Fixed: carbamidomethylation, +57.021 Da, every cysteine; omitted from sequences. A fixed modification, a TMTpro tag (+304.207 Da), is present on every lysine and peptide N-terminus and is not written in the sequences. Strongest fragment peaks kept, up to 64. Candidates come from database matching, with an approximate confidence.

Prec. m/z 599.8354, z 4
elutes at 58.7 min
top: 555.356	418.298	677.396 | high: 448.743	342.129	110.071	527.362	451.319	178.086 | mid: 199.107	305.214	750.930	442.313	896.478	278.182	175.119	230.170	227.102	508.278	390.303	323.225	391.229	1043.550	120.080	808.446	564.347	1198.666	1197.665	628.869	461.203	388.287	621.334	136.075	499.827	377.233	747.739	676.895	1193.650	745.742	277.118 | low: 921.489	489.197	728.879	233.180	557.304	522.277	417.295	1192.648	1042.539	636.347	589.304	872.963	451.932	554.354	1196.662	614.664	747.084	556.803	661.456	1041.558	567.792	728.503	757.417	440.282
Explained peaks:
451.32 → y1
442.31 → y2^2
499.83 → y3^2
564.35 → y4^2
628.87 → y5^2
677.40 → y6^2
451.93 → y6^3
750.93 → y7^2
808.45 → y8^2
872.96 → y9^2
921.49 → y10^2
614.66 → y10^3
418.30 → b1
555.36 → b2
278.18 → b2^2
391.23 → b4^2
896.48 → b5
448.74 → b5^2
1043.55 → b6
522.28 → b6^2
390.30 → a1
527.36 → a2
1198.67 → parent^2
199.11 → int PE-28
227.10 → int PE
342.13 → int PED
489.20 → int PEDF
110.07 → Imm-H
120.08 → Imm-F
305.21 → whole tag
ID: LHPEDFPEEDKK
Posterior probability: 0.99
Chemical formula: C90[13C]21H173N19[15N]6O32
Precursor error: -3.3 ppm
Explained intensity: 70%
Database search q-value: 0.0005
From protein: NADH dehydrogenase [ubiquinone] 1 subunit C2 (NDUFC2, O95298)
Stretches of unproven order: none

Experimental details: This one is from Homo sapiens. The peptides result from digestion with trypsin. Note that the data were acquired on Orbitrap Exploris 480 with HCD fragmentation.